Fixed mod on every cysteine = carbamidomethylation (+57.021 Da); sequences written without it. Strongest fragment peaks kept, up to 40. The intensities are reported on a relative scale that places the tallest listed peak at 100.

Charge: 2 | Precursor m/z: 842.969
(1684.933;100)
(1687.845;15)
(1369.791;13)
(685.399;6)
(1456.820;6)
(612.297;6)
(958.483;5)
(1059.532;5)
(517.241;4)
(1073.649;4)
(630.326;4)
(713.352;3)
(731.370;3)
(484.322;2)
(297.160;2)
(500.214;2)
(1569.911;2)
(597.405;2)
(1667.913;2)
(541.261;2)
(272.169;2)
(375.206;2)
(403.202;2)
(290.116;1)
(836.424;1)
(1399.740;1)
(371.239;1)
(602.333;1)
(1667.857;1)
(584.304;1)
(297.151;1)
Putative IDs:
1) DISPQAPEHLLLVPR: almost certain
Formula: C76H125N21O22
Theoretical neutral mass: 1683.9308 Da
Explained intensity: 73%
Bonds covered: 9 of 14
Neutral mass: 1683.923 Da
Order not fixed by the main ion series: P4-Q5, P7-L10, P14-R15
Annotation: 272.17 y2 +PR, 371.24 y3 +V, 484.32 y4 +L, 597.41 y5 +L, 1073.65 y9, 1369.79 y12 +PQA, 685.40 y12²⁺, 1456.82 y13 +S, 1569.91 y14 +I, 541.26 b5, 612.30 b6 +A, 584.30 a6, 1684.93 precursor

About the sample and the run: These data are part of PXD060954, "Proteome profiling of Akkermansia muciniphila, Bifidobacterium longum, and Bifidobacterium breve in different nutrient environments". In terms of species, the sample is from Akkermansia muciniphila ATCC BAA-835. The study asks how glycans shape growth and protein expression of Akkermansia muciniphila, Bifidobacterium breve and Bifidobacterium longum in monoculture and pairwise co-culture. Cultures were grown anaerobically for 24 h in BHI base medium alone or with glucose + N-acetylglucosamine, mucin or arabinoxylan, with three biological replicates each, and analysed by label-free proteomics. The sample: strain: ATCC BAA-835; treatment: monoculture; medium: BHI base medium; material: cell pellet; time: 24 h. Protease: trypsin. MS/MS acquired on timsTOF Pro.